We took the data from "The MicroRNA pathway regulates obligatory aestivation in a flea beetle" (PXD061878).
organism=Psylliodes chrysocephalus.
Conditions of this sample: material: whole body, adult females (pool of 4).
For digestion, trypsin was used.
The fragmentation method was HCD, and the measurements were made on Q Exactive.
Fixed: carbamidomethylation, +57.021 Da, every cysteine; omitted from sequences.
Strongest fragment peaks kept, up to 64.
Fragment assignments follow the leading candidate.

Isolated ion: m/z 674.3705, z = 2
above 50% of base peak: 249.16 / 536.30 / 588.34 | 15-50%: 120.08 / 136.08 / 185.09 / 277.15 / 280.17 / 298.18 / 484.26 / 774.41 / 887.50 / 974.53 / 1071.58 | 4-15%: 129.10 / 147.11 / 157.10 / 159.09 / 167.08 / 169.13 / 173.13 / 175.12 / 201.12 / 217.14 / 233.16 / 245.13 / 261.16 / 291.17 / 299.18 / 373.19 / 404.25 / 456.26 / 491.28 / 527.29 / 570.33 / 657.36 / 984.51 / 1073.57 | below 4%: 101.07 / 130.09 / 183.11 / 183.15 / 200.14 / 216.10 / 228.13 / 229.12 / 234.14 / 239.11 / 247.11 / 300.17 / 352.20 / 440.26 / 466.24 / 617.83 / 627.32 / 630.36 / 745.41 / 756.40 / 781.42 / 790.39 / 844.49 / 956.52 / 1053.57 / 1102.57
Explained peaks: 147.11: y1+ +K; 234.14: y2+ +S; 291.17: y3+ +G; 404.25: y4+ +I; 491.28: y5+ +S; 588.34: y6+ +P; 774.41: y7+ +W; 887.50: y8+ +L; 974.53: y9+ +S; 1071.58: y10+ +P; 536.30: y10++; 617.83: y11++ +Y; 277.15: b2+ +LY; 129.10: y1-H2O+; 130.09: y1-NH3+; 570.33: y6-H2O+; 756.40: y7-H2O+; 956.52: y9-H2O+; 1053.57: y10-H2O+; 527.29: y10-H2O++; 249.16: a2+; 157.10: int PS-CO; 167.08: int PS-H2O; 173.13: int SL-CO; 183.11: int SL-H2O; 185.09: int PS; 201.12: int SL; 280.17: int PSL-H2O; 298.18: int PSL; 300.17: int LW; 484.26: int PSLW; 136.08: imm(Y); 159.09: imm(W)
Rank 1: LYPSLWPSIGSK
Est. probability: 0.99
Mods: none | Molecular formula: C65H98N14O17 | Monoisotopic mass: 1346.7234 Da | Precursor mass error: +2.2 ppm | Bond coverage: 11 of 11 | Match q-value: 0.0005 | From protein: Myofilin (PSYICH_LOCUS15409, A0A9P0D7X3) | Protein positions: 194-205 | Organism: Psylliodes chrysocephalus | Precursor neutral mass: 1346.726 Da | Order not shown by the fragments: none